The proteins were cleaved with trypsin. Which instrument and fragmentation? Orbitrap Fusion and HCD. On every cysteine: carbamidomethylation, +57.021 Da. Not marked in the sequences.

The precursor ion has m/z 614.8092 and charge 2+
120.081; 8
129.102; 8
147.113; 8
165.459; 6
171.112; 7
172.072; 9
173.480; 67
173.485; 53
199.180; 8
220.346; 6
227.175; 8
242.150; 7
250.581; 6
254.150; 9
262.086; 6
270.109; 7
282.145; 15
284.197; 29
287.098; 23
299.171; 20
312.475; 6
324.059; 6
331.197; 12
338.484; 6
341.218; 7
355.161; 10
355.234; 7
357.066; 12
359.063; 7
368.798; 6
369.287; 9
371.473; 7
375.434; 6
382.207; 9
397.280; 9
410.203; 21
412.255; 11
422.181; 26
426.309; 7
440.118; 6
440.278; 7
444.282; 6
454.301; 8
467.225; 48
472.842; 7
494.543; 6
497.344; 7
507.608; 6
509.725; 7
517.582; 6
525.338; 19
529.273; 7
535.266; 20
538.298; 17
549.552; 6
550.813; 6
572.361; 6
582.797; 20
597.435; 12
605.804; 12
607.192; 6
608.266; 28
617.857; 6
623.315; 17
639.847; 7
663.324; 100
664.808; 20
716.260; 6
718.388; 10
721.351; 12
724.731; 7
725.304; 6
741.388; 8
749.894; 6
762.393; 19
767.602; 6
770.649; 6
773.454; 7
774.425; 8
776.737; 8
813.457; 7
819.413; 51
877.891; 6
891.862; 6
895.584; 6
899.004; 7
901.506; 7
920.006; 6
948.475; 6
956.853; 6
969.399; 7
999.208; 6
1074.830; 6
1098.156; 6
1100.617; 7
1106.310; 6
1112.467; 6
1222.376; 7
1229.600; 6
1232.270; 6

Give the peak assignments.
y3 +CSR	422.18
y4 +I	535.27
y6 +GA	663.32
y7 +V	762.39
y8 +G	819.41
b3 +(pyro)-QGL	282.15
b4 +Q	410.20
b5 +G	467.23
b7 +VG	623.32
a3	254.15
a4	382.21
precursor-H2O^2	605.80
internal-GAI	242.15
internal-GLQ	299.17
internal-VGAI	341.22

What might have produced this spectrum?
(pyro)-QGLQGVGAICSR - 0.99

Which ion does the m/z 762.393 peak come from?
The peak at m/z 762.393 is assigned to y7, which represents the last 7 residues (VGAICSR), charge 1+.

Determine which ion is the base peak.
The signal at m/z 663.324 is annotated y6: the last 6 residues (GAICSR), charge 1+.